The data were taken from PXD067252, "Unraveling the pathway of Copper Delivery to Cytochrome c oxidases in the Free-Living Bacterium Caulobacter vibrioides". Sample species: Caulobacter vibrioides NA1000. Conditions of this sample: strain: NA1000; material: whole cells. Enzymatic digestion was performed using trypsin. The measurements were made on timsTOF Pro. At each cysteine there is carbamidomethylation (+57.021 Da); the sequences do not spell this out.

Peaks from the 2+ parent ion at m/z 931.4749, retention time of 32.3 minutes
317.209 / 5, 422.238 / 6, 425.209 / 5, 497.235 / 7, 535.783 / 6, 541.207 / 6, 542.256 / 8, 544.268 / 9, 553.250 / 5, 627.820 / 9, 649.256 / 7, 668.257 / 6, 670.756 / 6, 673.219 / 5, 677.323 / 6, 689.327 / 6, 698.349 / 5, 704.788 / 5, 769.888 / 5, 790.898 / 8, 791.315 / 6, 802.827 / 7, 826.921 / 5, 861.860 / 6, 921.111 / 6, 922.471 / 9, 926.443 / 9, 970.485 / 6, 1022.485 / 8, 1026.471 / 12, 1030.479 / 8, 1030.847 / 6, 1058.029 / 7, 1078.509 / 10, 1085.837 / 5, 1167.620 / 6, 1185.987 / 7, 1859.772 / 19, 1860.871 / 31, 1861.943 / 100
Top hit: NPLPN[Deamidated]ASPGGVPNTEAIGR
How sure: 0.40
Next best: N[Deamidated]PLPNASPGGVPNTEAIGR (0.15)
These differ only in where the modification sits.
Observed mass: 1860.935 Da
Peak identities, assuming the first: y11(2+) = 535.783, y12 = 1167.620, y13(2+) = 627.820, b4 = 422.238, b7-H2O = 677.323, prec-H2O(2+) = 922.471, prec = 1861.943